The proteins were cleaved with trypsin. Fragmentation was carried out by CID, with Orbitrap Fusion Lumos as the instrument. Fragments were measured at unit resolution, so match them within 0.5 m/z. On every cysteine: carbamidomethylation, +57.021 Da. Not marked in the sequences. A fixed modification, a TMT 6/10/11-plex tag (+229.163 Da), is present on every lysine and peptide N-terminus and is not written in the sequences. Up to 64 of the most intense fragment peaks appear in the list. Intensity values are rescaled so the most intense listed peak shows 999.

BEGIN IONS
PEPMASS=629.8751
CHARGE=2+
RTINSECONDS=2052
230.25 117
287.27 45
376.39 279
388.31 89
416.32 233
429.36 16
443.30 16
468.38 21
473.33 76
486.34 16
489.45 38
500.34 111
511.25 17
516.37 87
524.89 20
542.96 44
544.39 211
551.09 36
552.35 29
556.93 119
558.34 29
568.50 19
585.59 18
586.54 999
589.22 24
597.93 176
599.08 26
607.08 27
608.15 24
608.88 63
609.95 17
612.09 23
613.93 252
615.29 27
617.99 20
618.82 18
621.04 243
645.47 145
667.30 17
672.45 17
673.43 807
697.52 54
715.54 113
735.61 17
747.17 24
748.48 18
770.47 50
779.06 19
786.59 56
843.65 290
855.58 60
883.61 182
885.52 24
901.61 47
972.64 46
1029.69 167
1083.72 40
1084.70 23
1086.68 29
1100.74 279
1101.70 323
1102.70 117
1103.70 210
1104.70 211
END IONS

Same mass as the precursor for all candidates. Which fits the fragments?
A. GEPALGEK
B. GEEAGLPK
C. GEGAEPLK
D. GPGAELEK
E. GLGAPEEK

GEGAEPLK, candidate C. b and y ions with a match: 8 for A, 11 for B, 15 for C, 7 for D and 5 for E.

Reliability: very high, 99%
Identified fragments:
- 376.39: y1
- 489.45: y2
- 586.54: y3
- 715.54: y4
- 786.59: y5
- 843.65: y6
- 972.64: y7
- 287.27: b1
- 416.32: b2
- 473.33: b3
- 544.39: b4
- 673.43: b5
- 770.47: b6
- 883.61: b7
- 568.50: y3-H2O
- 697.52: y4-H2O
- 388.31: a2
- 516.37: a4
- 645.47: a5
- 855.58: a7
- 621.04: precursor-H2O^2